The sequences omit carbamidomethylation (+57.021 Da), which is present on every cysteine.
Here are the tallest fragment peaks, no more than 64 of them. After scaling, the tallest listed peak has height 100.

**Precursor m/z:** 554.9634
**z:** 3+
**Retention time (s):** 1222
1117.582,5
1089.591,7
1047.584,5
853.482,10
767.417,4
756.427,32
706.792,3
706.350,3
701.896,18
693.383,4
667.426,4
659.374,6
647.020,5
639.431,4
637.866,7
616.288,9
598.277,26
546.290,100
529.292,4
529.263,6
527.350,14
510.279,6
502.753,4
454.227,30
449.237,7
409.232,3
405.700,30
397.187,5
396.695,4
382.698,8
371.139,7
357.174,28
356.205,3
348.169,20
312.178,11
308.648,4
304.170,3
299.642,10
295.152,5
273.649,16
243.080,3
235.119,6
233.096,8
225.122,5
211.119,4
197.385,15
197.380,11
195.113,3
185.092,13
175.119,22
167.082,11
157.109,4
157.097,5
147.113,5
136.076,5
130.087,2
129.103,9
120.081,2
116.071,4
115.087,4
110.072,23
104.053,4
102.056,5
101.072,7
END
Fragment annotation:
175.119 y1
312.178 y2
449.237 y3
225.122 y3^2+
546.290 y4
273.649 y4^2+
659.374 y5
756.427 y6
853.482 y7
1047.584 y9
637.866 y11^2+
701.896 y12^2+
767.417 y13^2+
616.288 b5
308.648 b5^2+
357.174 b6^2+
405.700 b7^2+
454.227 b8^2+
502.753 b9^2+
1117.582 b10
157.109 y1-H2O
295.152 y2-NH3
529.263 y4-NH3
693.383 y12-NH3^2+
243.080 b2-H2O
371.139 b3-H2O
598.277 b5-H2O
299.642 b5-H2O^2+
348.169 b6-H2O^2+
396.695 b7-H2O^2+
397.187 b7-NH3^2+
102.056 a1
233.096 a2
1089.591 a10
195.113 internal PP
235.119 internal PH
356.205 internal QAR
101.072 immonium Q
104.053 immonium M
110.072 immonium H
Possible identities:
1) EMQARPPPPIPHHR (secure)
Chemical formula: C73H115N25O18S
Monoisotopic mass: 1661.8573 Da
Precursor mass error: +6.7 ppm
Share of listed intensity explained: 78%
Bond coverage: 12 of 13
Source protein: Transcriptional repressor NF-X1 (NFX1, Q12986)
Protein positions: 1079-1092
Order not fixed by the main ion series: A4-R5

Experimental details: The sample material stems from Homo sapiens. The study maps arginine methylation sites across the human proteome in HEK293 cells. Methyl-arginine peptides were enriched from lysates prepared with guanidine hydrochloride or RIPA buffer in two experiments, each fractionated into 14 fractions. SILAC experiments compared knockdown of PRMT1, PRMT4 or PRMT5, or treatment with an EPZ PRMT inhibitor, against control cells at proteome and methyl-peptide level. Conditions of this sample: strain: HEK293; material: cells; fraction: 09. Protein cleavage by trypsin. Fragmentation was carried out by HCD.